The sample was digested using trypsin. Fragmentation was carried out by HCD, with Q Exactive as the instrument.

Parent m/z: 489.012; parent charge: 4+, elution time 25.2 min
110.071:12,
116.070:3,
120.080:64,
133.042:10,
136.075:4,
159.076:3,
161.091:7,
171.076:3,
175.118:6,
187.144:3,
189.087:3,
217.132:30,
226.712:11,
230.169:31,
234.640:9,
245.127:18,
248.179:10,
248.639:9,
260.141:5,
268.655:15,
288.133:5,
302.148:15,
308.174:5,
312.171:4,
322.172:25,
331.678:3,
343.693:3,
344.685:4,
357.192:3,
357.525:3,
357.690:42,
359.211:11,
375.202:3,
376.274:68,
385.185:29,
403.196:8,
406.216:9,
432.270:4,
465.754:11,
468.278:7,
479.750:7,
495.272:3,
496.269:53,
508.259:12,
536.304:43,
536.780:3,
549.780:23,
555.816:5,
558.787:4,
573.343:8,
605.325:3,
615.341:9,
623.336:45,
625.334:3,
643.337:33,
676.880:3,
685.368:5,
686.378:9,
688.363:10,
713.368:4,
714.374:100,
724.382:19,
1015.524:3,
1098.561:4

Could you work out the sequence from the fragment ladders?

Precursor m/z = 489.012, charge = 4+, neutral mass = 1952.019 Da.

From a start of water plus a proton (19.018), the y ions read from the C-terminal end:
y1 376.274: +357.256 = K(+229.16)
y2 536.304: +160.030 = C(+57.02)
y3 623.336: +87.032 = S
y4 724.382: +101.046 = T
Interval from the last y ion to the full peptide (MH+): 1228.64 = a gap of unknown composition

Beginning at a proton (1.007), read the b ions from the N-terminus:
b1 359.211: +358.204 = E with the terminal +229.16
b2 496.269: +137.058 = H
b3 643.337: +147.068 = F
b4 714.374: +71.037 = A
b 1015.524: +301.150 = a gap of unknown composition

Between the cleavages of b 1015.524 and y 724.382, by the precursor mass: 214.13 = a gap (could be L/I + T, in either order)

What the steps support is (tmt)-EHFA[301.150][214.13]TSC(cam)K(tmt); they leave the rest open.

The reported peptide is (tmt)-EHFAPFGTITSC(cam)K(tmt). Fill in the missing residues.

- PFG: calculated 301.143, observed 301.150
- TI: calculated 214.132, observed 214.13
Its calculated mass is 1952.023 Da, and the precursor gives 1952.019.

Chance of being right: 0.99
Labelled peaks: 376.274 [y(1)], 536.304 [y(2)], 268.655 [y(2)^2+], 623.336 [y(3)], 312.171 [y(3)^2+], 724.382 [y(4)], 359.211 [b(1)], 496.269 [b(2)], 248.639 [b(2)^2+], 643.337 [b(3)], 322.172 [b(3)^2+], 714.374 [b(4)], 357.690 [b(4)^2+], 406.216 [b(5)^2+], 479.750 [b(6)^2+], 1015.524 [b(7)], 508.259 [b(7)^2+], 558.787 [b(8)^2+], 260.141 [y(2)-NH3^2+], 605.325 [y(3)-H2O], 1098.561 [b(8)-H2O], 549.780 [b(8)-H2O^2+], 468.278 [a(2)], 686.378 [a(4)], 159.076 [internal GT], 161.091 [internal TS-CO], 171.076 [internal TS-H2O], 189.087 [internal TS], 217.132 [internal PF-CO], 245.127 [internal PF], 302.148 [internal PFG], 403.196 [internal PFGT], 110.071 [Imm-H], 120.080 [Imm-F], 133.042 [Imm-C(cam)], 230.169 [cleaved tag]